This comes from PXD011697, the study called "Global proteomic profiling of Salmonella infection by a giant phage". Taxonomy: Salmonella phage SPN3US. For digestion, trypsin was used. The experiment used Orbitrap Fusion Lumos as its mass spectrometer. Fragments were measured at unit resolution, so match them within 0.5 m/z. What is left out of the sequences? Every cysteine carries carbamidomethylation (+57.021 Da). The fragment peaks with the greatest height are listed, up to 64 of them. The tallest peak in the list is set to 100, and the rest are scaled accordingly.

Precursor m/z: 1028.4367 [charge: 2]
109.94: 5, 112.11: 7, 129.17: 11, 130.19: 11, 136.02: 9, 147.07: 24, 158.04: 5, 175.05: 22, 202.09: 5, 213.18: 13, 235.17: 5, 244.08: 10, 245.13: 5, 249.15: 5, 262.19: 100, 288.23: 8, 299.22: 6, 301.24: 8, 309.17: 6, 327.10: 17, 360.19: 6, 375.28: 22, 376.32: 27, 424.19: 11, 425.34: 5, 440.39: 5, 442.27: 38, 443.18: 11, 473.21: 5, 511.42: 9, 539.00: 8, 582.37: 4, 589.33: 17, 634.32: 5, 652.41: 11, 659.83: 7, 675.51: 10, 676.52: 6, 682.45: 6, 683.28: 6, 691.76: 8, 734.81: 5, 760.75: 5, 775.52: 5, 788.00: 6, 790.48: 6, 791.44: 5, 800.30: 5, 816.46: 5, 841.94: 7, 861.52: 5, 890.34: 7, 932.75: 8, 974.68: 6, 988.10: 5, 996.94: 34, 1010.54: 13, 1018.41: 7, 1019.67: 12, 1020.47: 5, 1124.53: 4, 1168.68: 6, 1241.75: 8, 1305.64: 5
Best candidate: [Delta:H(2)C(2)]-EGNDFYHEM[Oxidation]TDSNVIDK (prob. 90%)
Explained intensity: 49%
Cleavages seen: 10 of 16
Measured neutral mass: 2054.859 Da
Peak identities: y1 = 147.07, y2 = 262.19, y3 = 375.28, y6 = 675.51, y7 = 790.48, b2 = 213.18, b3 = 327.10, b4 = 442.27, b5 = 589.33, b8 = 1018.41, y1-H2O = 129.17, y1-NH3 = 130.19, b3-H2O = 309.17, b4-H2O = 424.19, a3 = 299.22, a7 = 861.52, precursor-H2O 2+ = 1019.67, immonium Y = 136.02, b4 iso1 = 443.18